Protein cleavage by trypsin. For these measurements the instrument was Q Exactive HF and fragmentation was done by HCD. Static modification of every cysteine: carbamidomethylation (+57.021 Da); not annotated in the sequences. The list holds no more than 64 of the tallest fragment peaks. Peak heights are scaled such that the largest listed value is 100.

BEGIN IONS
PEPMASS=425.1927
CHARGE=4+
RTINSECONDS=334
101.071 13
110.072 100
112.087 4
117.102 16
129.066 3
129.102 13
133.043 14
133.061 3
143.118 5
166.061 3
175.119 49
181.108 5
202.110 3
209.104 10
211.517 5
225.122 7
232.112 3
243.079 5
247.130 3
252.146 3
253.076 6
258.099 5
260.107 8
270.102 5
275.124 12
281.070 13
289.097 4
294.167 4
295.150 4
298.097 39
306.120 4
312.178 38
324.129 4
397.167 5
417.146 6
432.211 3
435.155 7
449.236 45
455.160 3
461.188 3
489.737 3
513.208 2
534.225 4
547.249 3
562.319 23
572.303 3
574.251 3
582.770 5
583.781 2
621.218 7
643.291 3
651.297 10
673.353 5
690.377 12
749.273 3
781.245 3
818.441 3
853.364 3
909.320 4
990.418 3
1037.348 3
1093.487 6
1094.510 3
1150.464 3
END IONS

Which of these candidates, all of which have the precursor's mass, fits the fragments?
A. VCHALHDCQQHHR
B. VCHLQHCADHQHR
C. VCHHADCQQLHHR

Pick C, VCHHADCQQLHHR. Matched b and y ions by option: 7 for A, 5 for B and 15 for C.

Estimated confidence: 99%
Peak assignments: 101.071 immonium Q | 110.072 immonium H | 112.087 immonium R-NH3 | 133.043 immonium C(cam) | 175.119 y1 | 181.108 HA-CO internal | 209.104 HA internal | 225.122 y3^2+ | 232.112 a2 | 247.130 HH-CO internal | 260.107 b2 | 270.102 CH-CO internal | 275.124 HH internal | 289.097 CQ internal | 294.167 y2-H2O | 295.150 y2-NH3 | 298.097 CH internal | 312.178 y2 | 324.129 HAD internal | 397.167 b3 | 432.211 y3-NH3 | 435.155 CHH internal | 449.236 y3 | 461.188 HHAD internal | 489.737 y7^2+ | 534.225 b4 | 547.249 y8^2+ | 562.319 y4 | 574.251 y9-NH3^2+ | 582.770 y9^2+ | 651.297 y10^2+ | 673.353 y5-NH3 | 690.377 y5 | 818.441 y6 | 1093.487 y8